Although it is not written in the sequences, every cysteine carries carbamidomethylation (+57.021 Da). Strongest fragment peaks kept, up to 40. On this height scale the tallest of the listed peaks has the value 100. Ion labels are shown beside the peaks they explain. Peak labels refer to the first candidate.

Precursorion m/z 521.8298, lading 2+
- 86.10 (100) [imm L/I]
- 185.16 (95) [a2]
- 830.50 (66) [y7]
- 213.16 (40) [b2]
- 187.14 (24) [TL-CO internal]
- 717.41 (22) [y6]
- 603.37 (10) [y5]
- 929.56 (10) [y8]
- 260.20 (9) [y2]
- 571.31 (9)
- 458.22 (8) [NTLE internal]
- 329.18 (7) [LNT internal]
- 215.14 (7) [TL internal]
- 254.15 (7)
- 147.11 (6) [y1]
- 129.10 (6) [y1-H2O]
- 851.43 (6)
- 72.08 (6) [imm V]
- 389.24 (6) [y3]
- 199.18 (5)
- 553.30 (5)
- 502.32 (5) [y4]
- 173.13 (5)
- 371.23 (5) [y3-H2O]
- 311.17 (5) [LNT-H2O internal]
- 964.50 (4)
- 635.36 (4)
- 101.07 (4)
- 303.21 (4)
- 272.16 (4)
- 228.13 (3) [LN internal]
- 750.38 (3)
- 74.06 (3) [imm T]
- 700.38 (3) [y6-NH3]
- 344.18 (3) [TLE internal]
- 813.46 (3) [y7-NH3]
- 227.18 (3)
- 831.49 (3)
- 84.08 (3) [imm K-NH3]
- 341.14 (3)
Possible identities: {"IVLNTLEIK": 0.99}
Formula: C48H87N11O14
Calculated mass: 1041.6434 Da
Error: +1.6 ppm
Backbone bonds with an ion: 8 of 8
Organism: Sordaria macrospora
Neutral mass: 1041.645 Da

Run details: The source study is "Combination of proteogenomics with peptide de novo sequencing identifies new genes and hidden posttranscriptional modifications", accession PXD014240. organism=Sordaria macrospora. Conditions of this sample: strain: R19027 (wild type); genotype: wild type; genome: PRJNA391581; material: mycelium; time: 7 days; medium: BMM liquid medium; method: trypsin digestion, pH 8. Digested with trypsin.